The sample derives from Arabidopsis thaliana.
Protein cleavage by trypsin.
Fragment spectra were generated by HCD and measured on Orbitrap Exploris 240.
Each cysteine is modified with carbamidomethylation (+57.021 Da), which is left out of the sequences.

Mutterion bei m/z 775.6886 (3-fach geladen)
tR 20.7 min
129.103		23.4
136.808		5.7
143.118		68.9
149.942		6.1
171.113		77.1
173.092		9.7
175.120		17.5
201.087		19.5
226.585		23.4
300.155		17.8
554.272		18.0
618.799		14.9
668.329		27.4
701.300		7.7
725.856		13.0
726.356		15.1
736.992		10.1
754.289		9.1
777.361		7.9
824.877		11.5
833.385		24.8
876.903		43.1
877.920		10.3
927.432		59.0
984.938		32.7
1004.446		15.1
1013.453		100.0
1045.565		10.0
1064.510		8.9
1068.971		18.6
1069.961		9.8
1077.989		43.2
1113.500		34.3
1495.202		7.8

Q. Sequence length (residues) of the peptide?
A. 22 residues in total.

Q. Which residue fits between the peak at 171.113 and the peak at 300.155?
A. Between the peaks lies a gap of 129.042, matching glutamate (E), for which the residue mass is 129.043.

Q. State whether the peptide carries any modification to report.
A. None to report.

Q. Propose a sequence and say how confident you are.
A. {"VAEGDTSNTDVEGDRDTTSSIR": "99%"}

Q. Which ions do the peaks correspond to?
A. 1013.45 -> y19^2, 171.11 -> b2, 143.12 -> a2, 927.43 -> y17^2, 1077.99 -> y20^2, 876.90 -> y16^2, 1113.50 -> y21^2, 984.94 -> y18^2, 668.33 -> y12^2, 833.39 -> y15^2, 201.09 -> internal AE, 1068.97 -> y20-H2O^2, 554.27 -> y10^2, 300.16 -> b3, 175.12 -> y1, 726.36 -> y13^2 isotope, 1004.45 -> y19-H2O^2, 618.80 -> y11^2, 725.86 -> y13^2, 824.88 -> y15-NH3^2, 173.09 -> internal AE-CO

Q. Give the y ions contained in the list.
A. y1, y10, y11, y12, y13, y15, y16, y17, y18, y19, y20 and y21.